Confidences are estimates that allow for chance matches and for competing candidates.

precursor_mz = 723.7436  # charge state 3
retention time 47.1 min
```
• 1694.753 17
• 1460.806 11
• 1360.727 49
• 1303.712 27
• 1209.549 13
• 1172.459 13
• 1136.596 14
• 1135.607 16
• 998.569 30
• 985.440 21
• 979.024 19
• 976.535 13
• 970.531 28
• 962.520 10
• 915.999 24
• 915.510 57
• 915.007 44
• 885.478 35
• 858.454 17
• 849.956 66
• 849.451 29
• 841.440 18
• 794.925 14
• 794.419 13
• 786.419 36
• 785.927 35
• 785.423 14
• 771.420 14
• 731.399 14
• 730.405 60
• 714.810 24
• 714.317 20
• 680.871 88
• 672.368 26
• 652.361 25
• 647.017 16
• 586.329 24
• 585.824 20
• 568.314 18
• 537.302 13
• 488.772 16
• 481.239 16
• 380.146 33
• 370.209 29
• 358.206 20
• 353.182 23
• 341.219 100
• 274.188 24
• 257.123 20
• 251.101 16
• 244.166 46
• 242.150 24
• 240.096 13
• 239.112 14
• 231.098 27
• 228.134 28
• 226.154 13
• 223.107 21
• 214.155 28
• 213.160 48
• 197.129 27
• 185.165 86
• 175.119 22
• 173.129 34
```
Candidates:
  IVQIQQVGPAHLNVK(+57.02)ENPK, 65%
  IVQIQQVGPAHLNVKE(+57.02)NPK, 10%
  other, 25%
The fragments leave the site open.
What each peak is (best match):
185.165: a2
213.160: b2
214.155: internal-QI-CO
226.154: y2-H2O
228.134: internal-VQ
242.150: internal-QI
244.166: y2
257.123: internal-QQ
341.219: b3
358.206: y3
370.209: internal-QIQ
568.314: y9++
586.329: b11++
652.361: y11++
672.368: y5
680.871: y12++
730.405: y13++
785.423: y14-H2O++
785.927: y14-NH3++
849.451: y15-H2O++
849.956: y15-NH3++
858.454: y15++
885.478: y7
915.007: y16++
915.510: y16++ isotope
970.531: y17-NH3++
979.024: y17++
998.569: y8
1135.607: y9
1303.712: y11
1360.727: y12

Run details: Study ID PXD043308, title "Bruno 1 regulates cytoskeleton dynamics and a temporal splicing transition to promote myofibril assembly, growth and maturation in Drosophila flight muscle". Biological source: Drosophila melanogaster. Sample conditions: material: flight muscle. Digestion enzyme: trypsin. Instrument = Q Exactive HF; fragmentation = HCD.